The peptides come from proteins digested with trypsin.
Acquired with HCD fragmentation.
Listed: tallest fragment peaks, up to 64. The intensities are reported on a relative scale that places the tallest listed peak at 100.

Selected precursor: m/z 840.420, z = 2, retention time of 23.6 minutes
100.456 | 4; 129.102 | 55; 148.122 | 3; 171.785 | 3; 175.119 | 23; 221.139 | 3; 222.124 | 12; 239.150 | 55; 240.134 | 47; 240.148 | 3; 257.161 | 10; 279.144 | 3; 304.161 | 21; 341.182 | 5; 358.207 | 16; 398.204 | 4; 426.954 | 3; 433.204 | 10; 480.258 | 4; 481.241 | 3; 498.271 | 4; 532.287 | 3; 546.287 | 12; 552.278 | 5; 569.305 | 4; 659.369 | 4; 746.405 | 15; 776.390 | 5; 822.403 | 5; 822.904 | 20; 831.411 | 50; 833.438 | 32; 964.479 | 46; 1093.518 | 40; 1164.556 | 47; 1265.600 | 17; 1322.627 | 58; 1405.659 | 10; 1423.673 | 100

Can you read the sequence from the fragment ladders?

The precursor m/z of 840.420 at charge 2+ translates to a neutral mass of 1678.825 Da.

Beginning at water plus a proton (19.018), read the y ions from the C-terminus:
y1 175.119: +156.101 = R
y2 304.161: +129.042 = E
y3 433.204: +129.043 = E
y4 546.287: +113.083 = L/I
y5 659.369: +113.082 = L/I
y6 746.405: +87.036 = S
y7 833.438: +87.033 = S
y8 964.479: +131.041 = M
y9 1093.518: +129.039 = E
y10 1164.556: +71.038 = A
y11 1265.600: +101.044 = T
y12 1322.627: +57.027 = G
y13 1423.673: +101.046 = T
Between the last y ion and the whole peptide (MH+): 256.16 = a gap (could be K + Q, in either order)

b series, read from the N-terminus, starting from a proton (1.007):
b2 257.161: +256.154 = a gap (could be K + Q, in either order)
b3 358.207: +101.046 = T

Reading, N- to C-terminus: {256.154}TGTAEMSSLLEER (unresolved stretches are given as masses). Any L could be I.

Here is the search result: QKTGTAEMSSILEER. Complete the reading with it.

QK accounts for the 256.154 gap (calc. 256.154).
Total: 1678.820 Da calculated, 1678.825 Da from the precursor.

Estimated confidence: 99%
Marked peaks:
y_13	1423.673
y_12	1322.627
b_2-H2O	239.150
prec-H2O++	831.411
y_10	1164.556
b_2-NH3	240.134
y_8	964.479
y_9	1093.518
y_7	833.438
y_1	175.119
y_2	304.161
y_11	1265.600
b_3	358.207
y_6	746.405
y_4	546.287
y_3	433.204
y_13-H2O	1405.659
b_2	257.161
b_3-NH3	341.182
y_14++	776.390
b_4-NH3	398.204
y_5	659.369
b_6-H2O	569.305
b_5-H2O	498.271